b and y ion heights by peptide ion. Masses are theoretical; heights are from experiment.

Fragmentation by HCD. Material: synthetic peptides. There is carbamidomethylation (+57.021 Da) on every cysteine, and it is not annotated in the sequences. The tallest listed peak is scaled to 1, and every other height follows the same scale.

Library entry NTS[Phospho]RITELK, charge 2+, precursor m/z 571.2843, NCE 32
147.113 0.780 (y1)
216.098 0.060 (b2)
260.197 1.000 (y2)
380.240 0.030 (y6^2+)
389.239 0.070 (y3)
490.287 0.090 (y4)
603.371 0.040 (y5)
753.329 0.040 (b6)
759.472 0.060 (y6)
882.372 0.190 (b7)
995.456 0.040 (b8)

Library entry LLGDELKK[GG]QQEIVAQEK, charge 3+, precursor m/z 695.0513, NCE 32
147.113 0.110 (y1)
227.175 0.330 (b2)
276.155 0.160 (y2)
284.197 0.050 (b3)
399.224 0.030 (b4)
404.214 0.130 (y3)
475.251 0.580 (y4)
528.266 0.070 (b5)
574.320 0.400 (y5)
641.350 0.020 (b6)
657.854 0.040 (y10^2+)
687.404 0.270 (y6)
698.875 0.030 (b11^2+)
721.902 0.270 (y11^2+)
769.445 0.020 (b7)
778.444 0.230 (y12^2+)
816.446 0.270 (y7)
840.470 0.040 (b14^2+)
842.965 0.160 (y13^2+)
900.479 0.180 (y14^2+)
928.989 1.000 (y15^2+)
944.505 0.200 (y8)
985.531 0.240 (y16^2+)
1072.563 0.190 (y9)
1314.701 0.210 (y10)
1442.796 0.050 (y11)

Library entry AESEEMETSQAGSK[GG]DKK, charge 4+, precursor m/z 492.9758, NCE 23
201.087 0.180 (b2)
388.539 0.120 (y10^3+)
417.162 0.040 (b4)
424.235 0.060 (y7^2+)
475.233 0.070 (y12^3+)
531.781 0.350 (y9^2+)
546.204 0.250 (b5)
582.304 1.000 (y10^2+)
590.272 0.080 (y15^3+)
646.826 0.480 (y11^2+)
677.245 0.160 (b6)
712.346 0.120 (y12^2+)
776.867 0.060 (y13^2+)
806.287 0.080 (b7)

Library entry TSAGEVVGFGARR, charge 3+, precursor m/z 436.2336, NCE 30
175.119 0.070 (y1)
189.087 0.140 (b2)
332.188 0.030 (y6^2+)
381.722 0.110 (y7^2+)
431.256 0.220 (y8^2+)
459.279 0.030 (y4)
495.778 0.090 (y9^2+)
524.288 0.660 (y10^2+)
559.807 1.000 (y11^2+)
603.323 0.440 (y12^2+)
606.347 0.030 (y5)
663.369 0.050 (y6)
762.437 0.030 (y7)

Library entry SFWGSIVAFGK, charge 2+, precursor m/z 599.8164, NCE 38
147.113 0.090 (y1)
204.134 0.370 (y2)
235.108 0.230 (b2)
351.203 0.530 (y3)
422.240 0.590 (y4)
478.208 0.080 (b4)
521.308 0.380 (y5)
634.392 0.160 (y6)
721.424 0.260 (y7)
778.446 1.000 (y8)
964.525 0.590 (y9)

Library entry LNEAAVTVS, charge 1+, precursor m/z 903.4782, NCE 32
228.134 0.644 (b2)
357.177 0.822 (b3)
428.214 0.740 (b4)
499.251 1.000 (b5)
598.320 0.384 (b6)
699.367 0.260 (b7)
798.436 0.110 (b8)